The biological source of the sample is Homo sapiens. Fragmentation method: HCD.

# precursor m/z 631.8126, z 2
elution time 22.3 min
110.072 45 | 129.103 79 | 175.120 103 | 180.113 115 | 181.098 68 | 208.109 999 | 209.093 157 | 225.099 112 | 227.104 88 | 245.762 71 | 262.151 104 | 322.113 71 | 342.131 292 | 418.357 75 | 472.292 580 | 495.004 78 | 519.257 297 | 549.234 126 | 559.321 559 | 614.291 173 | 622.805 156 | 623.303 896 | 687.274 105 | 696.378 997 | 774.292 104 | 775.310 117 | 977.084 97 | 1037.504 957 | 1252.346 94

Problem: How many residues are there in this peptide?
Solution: Peptide length = 11 residues.

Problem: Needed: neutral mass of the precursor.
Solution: 1261.611 Da. Working: subtract the proton mass 1.00728 from the m/z, then multiply by 2.

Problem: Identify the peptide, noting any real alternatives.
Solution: QPPEDHSPISR, 0.99

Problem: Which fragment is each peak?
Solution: y1 175.120 | y2 262.151 | y4 472.292 | y5 559.321 | y6 696.378 | y9 1037.504 | y9++ 519.257 | b2-H2O 208.109 | b2-NH3 209.093 | b5-H2O 549.234 | b6-NH3 687.274 | p-H2O++ 622.805 | p-NH3++ 623.303 | int(HS) 225.099 | int(PE) 227.104 | int(PED) 342.131 | Imm-H 110.072

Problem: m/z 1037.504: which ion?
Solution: m/z 1037.504 is labelled y9, which refers to the last 9 residues (PEDHSPISR), charge 1+.